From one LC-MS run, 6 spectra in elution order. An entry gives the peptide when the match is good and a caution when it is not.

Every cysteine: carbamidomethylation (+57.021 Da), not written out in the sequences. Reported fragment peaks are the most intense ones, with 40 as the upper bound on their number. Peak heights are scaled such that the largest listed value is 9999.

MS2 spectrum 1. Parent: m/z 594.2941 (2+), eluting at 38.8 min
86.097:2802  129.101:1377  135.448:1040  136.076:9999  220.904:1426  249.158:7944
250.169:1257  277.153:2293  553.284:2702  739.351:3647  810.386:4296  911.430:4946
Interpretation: YLTAGESHGPR
Confidence in the match: fairly high
Protein: Chorismate synthase (aroC, Q04JX3) | Organism: Streptococcus pneumoniae | Precursor neutral mass: 1186.574 Da
Matched peaks: 86.097 (immonium L/I); 136.076 (immonium Y); 249.158 (a2); 277.153 (b2); 553.284 (y5); 739.351 (y7); 810.386 (y8); 911.430 (y9)

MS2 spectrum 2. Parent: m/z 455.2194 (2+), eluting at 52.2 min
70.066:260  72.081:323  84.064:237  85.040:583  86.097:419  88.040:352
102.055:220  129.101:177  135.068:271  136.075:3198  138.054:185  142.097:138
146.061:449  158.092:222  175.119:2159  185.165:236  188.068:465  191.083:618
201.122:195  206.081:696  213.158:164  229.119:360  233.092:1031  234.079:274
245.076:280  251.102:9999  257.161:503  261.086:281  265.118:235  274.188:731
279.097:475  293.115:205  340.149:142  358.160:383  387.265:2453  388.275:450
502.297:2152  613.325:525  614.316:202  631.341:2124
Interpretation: DYEDLVR
Confidence in the match: high
Protein: Cell division protein DivIVA (divIVA, Q8CWP9) | Organism: Streptococcus pneumoniae | Precursor neutral mass: 908.424 Da
Matched peaks: 72.081 (immonium V); 86.097 (immonium L/I); 88.040 (a1); 102.055 (immonium E); 136.075 (immonium Y); 158.092 (y1-NH3); 175.119 (y1); 185.165 (internal LV-CO); 201.122 (internal DL-CO); 213.158 (internal LV); 229.119 (internal DL); 245.076 (internal ED); 251.102 (a2); 257.161 (y2-NH3); 261.086 (b2-H2O); 265.118 (internal YE-CO); 274.188 (y2); 279.097 (b2); 293.115 (internal YE); 340.149 (internal EDL-H2O); 358.160 (internal EDL); 502.297 (y4); 613.325 (y5-H2O); 614.316 (y5-NH3); 631.341 (y5)

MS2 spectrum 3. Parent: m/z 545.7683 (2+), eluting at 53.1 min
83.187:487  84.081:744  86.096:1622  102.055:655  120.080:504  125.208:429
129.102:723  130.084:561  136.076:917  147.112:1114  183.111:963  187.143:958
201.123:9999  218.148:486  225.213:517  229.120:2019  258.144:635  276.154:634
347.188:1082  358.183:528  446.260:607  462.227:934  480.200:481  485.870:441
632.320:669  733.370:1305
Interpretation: DLEGTLDAEK
Confidence in the match: high
Protein: Ribonuclease Z (rnz, Q04LL3) | Organism: Streptococcus pneumoniae | Precursor neutral mass: 1089.522 Da
Matched peaks: 84.081 (immonium K-NH3); 86.096 (immonium L/I); 102.055 (immonium E); 129.102 (y1-H2O); 130.084 (y1-NH3); 147.112 (y1); 201.123 (a2); 229.120 (b2); 258.144 (y2-H2O); 276.154 (y2); 347.188 (y3); 358.183 (y7-H2O++); 462.227 (y4); 733.370 (y7)

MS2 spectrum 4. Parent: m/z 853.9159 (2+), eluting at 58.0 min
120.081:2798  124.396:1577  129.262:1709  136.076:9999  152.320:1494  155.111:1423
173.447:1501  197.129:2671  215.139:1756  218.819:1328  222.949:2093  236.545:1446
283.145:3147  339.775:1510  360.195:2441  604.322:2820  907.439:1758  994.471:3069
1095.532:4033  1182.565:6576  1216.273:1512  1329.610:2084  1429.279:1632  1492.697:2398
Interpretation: LTYFSTSTSDQTISR
Confidence in the match: medium
Not ruled out: LTYFSTSTSDQTLSR, very low
Precursor neutral mass: 1705.817 Da
Matched peaks for the first candidate: 120.081 (immonium F); 136.076 (immonium Y); 197.129 (b2-H2O); 215.139 (b2); 360.195 (b3-H2O); 907.439 (y8); 994.471 (y9); 1095.532 (y10); 1182.565 (y11); 1329.610 (y12); 1492.697 (y13)

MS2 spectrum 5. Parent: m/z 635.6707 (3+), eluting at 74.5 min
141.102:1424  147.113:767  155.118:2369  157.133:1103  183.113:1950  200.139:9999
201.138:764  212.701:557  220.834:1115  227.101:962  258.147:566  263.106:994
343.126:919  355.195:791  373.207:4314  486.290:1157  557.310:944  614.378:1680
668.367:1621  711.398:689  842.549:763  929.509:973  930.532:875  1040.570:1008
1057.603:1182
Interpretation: NIFDSTGIQSLDKLPEK
Confidence in the match: fairly high
Protein: Oxidoreductase, pyridine nucleotide-disulfide, class I (SP_1588, A0A0H2UQW7) | Organism: Streptococcus pneumoniae | Precursor neutral mass: 1903.990 Da
Matched peaks: 147.113 (y1); 200.139 (a2); 227.101 (internal PE); 258.147 (y2-H2O); 355.195 (y3-H2O); 373.207 (y3); 486.290 (y4); 614.378 (y5); 711.398 (y6-H2O); 1040.570 (y9-NH3); 1057.603 (y9)

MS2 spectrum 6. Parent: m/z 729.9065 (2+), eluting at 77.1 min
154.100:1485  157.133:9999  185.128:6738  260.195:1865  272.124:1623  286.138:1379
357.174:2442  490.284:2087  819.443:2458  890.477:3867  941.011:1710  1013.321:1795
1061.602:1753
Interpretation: AIVDGLAESITELK
Confidence in the match: fairly high
Protein: Hypersensitive-induced reaction protein 4 (SPD_1984, A0A0H2ZQC2) | Organism: Streptococcus pneumoniae | Precursor neutral mass: 1457.798 Da
Matched peaks: 157.133 (a2); 185.128 (b2); 260.195 (y2); 272.124 (internal VDG); 286.138 (internal DGL); 357.174 (internal DGLA); 490.284 (y4); 819.443 (y7); 890.477 (y8)

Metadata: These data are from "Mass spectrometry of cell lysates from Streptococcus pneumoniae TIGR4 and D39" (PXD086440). Species in the dataset: Streptococcus pneumoniae TIGR4 and Streptococcus pneumoniae D39. Filtered lysates separated on Superdex 75 SEC; fractions 4-5 concentrated (10 kDa cutoff), run on 12% SDS-PAGE, Coomassie-stained bands excised and trypsin-digested; LC-MS/MS on Q Exactive HF. Protein digestion was performed with trypsin. Measured on Q Exactive HF.